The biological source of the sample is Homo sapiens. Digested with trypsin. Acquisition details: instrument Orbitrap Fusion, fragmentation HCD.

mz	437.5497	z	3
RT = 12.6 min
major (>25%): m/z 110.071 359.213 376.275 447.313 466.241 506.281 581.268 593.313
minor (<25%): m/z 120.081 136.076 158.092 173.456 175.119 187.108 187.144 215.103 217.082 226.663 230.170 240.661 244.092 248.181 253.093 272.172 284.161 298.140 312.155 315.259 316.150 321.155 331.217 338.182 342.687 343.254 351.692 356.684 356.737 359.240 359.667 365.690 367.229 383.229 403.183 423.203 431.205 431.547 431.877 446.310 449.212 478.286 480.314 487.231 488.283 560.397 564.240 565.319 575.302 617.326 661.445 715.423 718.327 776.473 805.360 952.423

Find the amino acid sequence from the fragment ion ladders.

Charge 3+ and m/z 437.5497 put the neutral mass of the precursor at 1309.627 Da.

y ions in order from the C-terminus, measured from water plus a proton (19.018):
y1 175.119: +156.101 = R
y2 338.182: +163.063 = Y
y3 466.241: +128.059 = Q
y4 581.268: +115.027 = D
y5 718.327: +137.059 = H
y6 805.360: +87.033 = S
y7 952.423: +147.063 = F
The whole peptide (MH+) lies 358.21 above the last y ion, matching E with the terminal +229.16

The b ladder begins at 1.007 (a proton) and is read from the N-terminus:
b1 359.213: +358.206 = E with the terminal +229.16
b2 506.281: +147.068 = F
b3 593.313: +87.032 = S

Spectrum assigned to [TMT6plex]-EFSHDQYR (calc. 1309.625 Da).

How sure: confident
Fragment matches: [(110.071, "Imm-H"), (120.081, "Imm-F"), (136.076, "Imm-Y"), (158.092, "y1-NH3"), (175.119, "y1"), (230.170, "intact tag"), (244.092, "int(DQ)"), (253.093, "int(HD)"), (321.155, "y2-NH3"), (331.217, "a1"), (338.182, "y2"), (356.684, "b4-H2O²⁺"), (359.213, "b1"), (359.667, "y5²⁺"), (365.690, "b4²⁺"), (403.183, "y6²⁺"), (423.203, "b5²⁺"), (431.547, "p-H2O³⁺"), (431.877, "p-NH3³⁺"), (449.212, "y3-NH3"), (466.241, "y3"), (478.286, "a2"), (487.231, "b6²⁺"), (506.281, "b2"), (564.240, "y4-NH3"), (565.319, "a3"), (575.302, "b3-H2O"), (581.268, "y4"), (593.313, "b3"), (718.327, "y5"), (805.360, "y6"), (952.423, "y7")]